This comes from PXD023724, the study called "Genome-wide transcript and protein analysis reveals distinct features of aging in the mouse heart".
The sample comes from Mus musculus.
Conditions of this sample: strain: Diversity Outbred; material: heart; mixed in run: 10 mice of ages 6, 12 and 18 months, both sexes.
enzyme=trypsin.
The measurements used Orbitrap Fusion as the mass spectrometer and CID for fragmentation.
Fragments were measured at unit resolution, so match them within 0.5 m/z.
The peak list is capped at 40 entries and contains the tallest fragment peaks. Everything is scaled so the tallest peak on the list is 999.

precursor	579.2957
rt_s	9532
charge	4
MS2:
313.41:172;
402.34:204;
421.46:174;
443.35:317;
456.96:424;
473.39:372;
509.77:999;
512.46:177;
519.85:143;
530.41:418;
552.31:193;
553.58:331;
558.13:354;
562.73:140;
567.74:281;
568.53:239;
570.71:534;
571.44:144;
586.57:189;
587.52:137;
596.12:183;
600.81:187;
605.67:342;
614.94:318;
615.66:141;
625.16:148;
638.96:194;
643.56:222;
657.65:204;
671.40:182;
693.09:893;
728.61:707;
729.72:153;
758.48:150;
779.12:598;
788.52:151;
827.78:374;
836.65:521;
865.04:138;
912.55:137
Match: (tmt)-AAASLDTAALSATDMALALNR plus a calcium ion in place of two protons (+37.947 Da), site not determined - 0.90
Protein match: Ryanodine receptor 2 (Ryr2, E9Q401); Organism: Mus musculus; Observed mass: 2313.154 Da
Marked peaks: y3 402.34, b3 443.35, y4 473.39, b4-H2O 512.46, b4 530.41, b10++ 558.13, y5 586.57, y11++ 600.81, b5 643.56, y12++ or y6 657.65, y13++ 693.09, y14++ 728.61, b6 758.48, y15++ 779.12, y7 788.52, y16++ 836.65, b16++ 865.04, b8-H2O or b17-H2O++ 912.55